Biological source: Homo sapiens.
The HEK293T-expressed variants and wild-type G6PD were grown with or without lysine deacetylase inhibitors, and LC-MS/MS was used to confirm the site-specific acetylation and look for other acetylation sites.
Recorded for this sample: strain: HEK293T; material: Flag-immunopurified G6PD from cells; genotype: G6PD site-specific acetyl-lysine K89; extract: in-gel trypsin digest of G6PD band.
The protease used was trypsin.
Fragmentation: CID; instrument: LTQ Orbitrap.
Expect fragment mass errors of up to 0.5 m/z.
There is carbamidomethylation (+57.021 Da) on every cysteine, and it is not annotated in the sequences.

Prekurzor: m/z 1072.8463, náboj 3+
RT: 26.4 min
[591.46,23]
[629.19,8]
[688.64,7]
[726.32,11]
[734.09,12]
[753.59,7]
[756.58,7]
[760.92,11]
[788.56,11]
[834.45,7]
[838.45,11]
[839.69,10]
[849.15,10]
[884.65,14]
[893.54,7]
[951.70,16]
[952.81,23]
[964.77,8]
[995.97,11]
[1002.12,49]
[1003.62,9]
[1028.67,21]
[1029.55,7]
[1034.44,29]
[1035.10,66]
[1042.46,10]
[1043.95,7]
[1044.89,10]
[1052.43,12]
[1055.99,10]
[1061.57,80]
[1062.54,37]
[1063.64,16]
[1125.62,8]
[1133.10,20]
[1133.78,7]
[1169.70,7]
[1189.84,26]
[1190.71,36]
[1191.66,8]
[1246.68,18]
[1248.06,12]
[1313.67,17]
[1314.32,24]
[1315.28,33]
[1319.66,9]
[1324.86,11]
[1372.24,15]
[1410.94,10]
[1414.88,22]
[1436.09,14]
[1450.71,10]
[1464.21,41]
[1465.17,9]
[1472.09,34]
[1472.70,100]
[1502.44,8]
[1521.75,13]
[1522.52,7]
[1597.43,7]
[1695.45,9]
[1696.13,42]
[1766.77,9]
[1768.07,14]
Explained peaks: {"1061.57": "y10+", "1062.54": "y10+ isotope", "1472.09": "b26++", "1315.28": "y23++", "1189.84": "y11+", "591.46": "y5+", "1414.88": "b25++", "1246.68": "y22++", "1313.67": "b23++", "951.70": "b8+", "1372.24": "y24++", "1768.07": "b15+", "884.65": "b15++", "1521.75": "b27++", "1248.06": "b22-H2O++", "788.56": "y7-H2O+", "760.92": "y14++", "838.45": "b7+ or b22+++", "1324.86": "b11+", "849.15": "b14++", "1003.62": "y18++", "964.77": "y9+", "688.64": "y6-NH3+", "893.54": "y8+", "1133.78": "y20++"}
Candidate peptides:
* DVMQNHLLQ[Deamidated]MLCLVAMEKPASTNSDDVR (40%)
* DVMQNHLLQMLCLVAMEKPASTN[Deamidated]SDDVR (30%)
* DVMQN[Deamidated]HLLQMLCLVAMEKPASTNSDDVR (20%)
* anything else (10%)
Positional isomers that this scan does not fully resolve.
Protein: Glucose-6-phosphate 1-dehydrogenase (G6PD, P11413) | Taxon: Homo sapiens | Neutral mass: 3215.517 Da